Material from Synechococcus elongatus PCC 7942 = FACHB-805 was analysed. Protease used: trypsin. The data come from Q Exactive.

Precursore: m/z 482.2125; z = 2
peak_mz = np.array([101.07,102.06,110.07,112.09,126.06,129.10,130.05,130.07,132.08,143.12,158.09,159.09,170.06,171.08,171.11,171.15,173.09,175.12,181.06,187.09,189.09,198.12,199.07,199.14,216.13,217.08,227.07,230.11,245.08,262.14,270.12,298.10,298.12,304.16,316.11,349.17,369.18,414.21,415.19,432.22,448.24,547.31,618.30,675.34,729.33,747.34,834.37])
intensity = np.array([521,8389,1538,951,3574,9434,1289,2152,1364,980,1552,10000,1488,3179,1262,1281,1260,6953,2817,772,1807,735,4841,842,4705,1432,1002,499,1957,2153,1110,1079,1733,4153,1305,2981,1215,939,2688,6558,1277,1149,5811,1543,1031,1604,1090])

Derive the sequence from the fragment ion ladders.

Taking the precursor at m/z 482.2125 with its charge of 2+, we get a neutral mass of 962.410 Da.

y ions read from the C-terminal end; the starting point is water plus a proton (19.018):
y1 175.12: +156.10 = R
y2 304.16: +129.04 = E
y3 432.22: +128.06 = Q
y4 618.30: +186.08 = W
y5 747.34: +129.04 = E
y6 834.37: +87.03 = S
Taking the last y ion from MH+ leaves 129.05 = E

The peptide in the match is ESEWQER, at 962.409 Da by calculation.

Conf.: confident, 99%
Marked peaks: 101.07 [imm(Q)]; 102.06 [a1]; 112.09 [imm(R-NH3)]; 158.09 [y1-NH3]; 159.09 [imm(W)]; 175.12 [y1]; 189.09 [a2]; 199.07 [b2-H2O]; 217.08 [b2]; 304.16 [y2]; 414.21 [y3-H2O]; 415.19 [y3-NH3]; 432.22 [y3]; 618.30 [y4]; 729.33 [y5-H2O]; 747.34 [y5]; 834.37 [y6]